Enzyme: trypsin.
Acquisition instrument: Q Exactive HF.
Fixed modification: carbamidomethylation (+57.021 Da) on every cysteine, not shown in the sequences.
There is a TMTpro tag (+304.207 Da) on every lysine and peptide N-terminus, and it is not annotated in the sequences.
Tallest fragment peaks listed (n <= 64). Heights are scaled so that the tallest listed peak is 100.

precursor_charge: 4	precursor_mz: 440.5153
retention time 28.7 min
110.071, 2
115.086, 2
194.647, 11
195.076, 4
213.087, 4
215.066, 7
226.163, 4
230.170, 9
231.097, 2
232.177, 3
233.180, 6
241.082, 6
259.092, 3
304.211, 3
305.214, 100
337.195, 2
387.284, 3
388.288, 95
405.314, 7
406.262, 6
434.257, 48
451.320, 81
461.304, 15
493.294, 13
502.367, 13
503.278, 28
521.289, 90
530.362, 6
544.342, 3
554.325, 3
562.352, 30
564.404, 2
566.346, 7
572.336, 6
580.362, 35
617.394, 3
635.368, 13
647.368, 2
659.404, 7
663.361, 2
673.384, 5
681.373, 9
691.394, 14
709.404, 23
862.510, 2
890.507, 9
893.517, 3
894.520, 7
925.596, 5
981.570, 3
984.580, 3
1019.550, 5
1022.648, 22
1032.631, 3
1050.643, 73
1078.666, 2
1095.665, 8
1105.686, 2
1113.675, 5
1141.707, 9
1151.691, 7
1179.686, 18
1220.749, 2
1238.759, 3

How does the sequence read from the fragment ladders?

The precursor ion (m/z 440.5153, charge 4+) has a neutral mass of 1758.032 Da.

Series: y; read from: C-terminus; start: water plus a proton (19.018):
y1 451.320: +432.302 = K(+304.21)
y2 580.362: +129.042 = E
y3 709.404: +129.042 = E
y4 1141.707: +432.303 = K(+304.21)
y5 1238.759: +97.052 = P
From the last y ion up to MH+: 520.28 = a gap that could be D + T, or E + S, after taking off the terminal +304.21

b series from the N-terminal end, starting value H+ (1.007):
b1 434.257: +433.250 = E with the terminal +304.21
b2 521.289: +87.032 = S
b4 1050.643: +529.354 = a gap that could be K(+304.21) + P
b5 1179.686: +129.043 = E
Whole peptide (MH+, less water) minus the last b ion: 561.34 = a gap that could be E + K(+304.21)

matched_peptide = ESPKEEK; calculated_mass = 1758.035 Da.

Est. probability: 99%
Explained peaks: 451.320 y1; 226.163 y1++; 580.362 y2; 709.404 y3; 1141.707 y4; 1238.759 y5; 434.257 b1; 521.289 b2; 1050.643 b4; 1179.686 b5; 562.352 y2-H2O; 691.394 y3-H2O; 1220.749 y5-H2O; 503.278 b2-H2O; 1032.631 b4-H2O; 406.262 a1; 493.294 a2; 1022.648 a4; 1151.691 a5; 231.097 internal EE-CO; 241.082 internal EE-H2O; 259.092 internal EE; 502.367 internal PK-CO; 530.362 internal PK; 617.394 internal SPK; 659.404 internal PKE; 305.214 cleaved tag